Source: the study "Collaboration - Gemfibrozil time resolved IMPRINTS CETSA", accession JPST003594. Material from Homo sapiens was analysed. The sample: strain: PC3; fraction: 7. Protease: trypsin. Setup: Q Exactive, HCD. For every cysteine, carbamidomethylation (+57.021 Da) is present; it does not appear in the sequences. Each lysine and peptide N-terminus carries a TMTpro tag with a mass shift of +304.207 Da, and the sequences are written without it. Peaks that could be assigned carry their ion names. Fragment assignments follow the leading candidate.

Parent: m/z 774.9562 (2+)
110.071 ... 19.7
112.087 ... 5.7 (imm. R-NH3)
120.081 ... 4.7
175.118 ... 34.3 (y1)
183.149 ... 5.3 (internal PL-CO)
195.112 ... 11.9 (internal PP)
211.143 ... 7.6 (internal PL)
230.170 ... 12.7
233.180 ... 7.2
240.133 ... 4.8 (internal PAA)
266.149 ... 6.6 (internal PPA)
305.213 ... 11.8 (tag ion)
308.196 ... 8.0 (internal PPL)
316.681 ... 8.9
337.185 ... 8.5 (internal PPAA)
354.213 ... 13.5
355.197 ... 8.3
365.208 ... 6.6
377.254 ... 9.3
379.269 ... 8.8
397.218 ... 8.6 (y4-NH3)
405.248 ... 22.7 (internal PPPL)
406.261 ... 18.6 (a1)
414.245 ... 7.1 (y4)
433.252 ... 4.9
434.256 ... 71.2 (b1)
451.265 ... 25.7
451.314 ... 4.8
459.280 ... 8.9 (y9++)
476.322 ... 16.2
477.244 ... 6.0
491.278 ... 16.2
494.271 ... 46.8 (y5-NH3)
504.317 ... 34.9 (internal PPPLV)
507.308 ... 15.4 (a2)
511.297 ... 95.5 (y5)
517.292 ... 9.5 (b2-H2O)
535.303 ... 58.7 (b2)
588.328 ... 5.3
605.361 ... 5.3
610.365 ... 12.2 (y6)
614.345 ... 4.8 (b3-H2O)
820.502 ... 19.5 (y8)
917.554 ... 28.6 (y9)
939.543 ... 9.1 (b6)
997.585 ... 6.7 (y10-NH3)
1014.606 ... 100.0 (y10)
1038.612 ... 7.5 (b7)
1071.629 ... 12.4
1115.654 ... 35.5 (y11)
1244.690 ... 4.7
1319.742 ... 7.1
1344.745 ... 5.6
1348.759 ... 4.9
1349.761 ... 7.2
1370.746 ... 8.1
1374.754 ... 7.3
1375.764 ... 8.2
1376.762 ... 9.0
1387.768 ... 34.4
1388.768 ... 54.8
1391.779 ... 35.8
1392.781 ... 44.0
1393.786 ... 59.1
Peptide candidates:
* ETPPPLVPPAAR | 0.99
Theoretical neutral mass: 1547.8996 Da | Error: -1.1 ppm | Intensity explained: 60% | Bonds covered: 8 of 11 | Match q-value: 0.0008 | Species: Homo sapiens | Precursor neutral mass: 1547.898 Da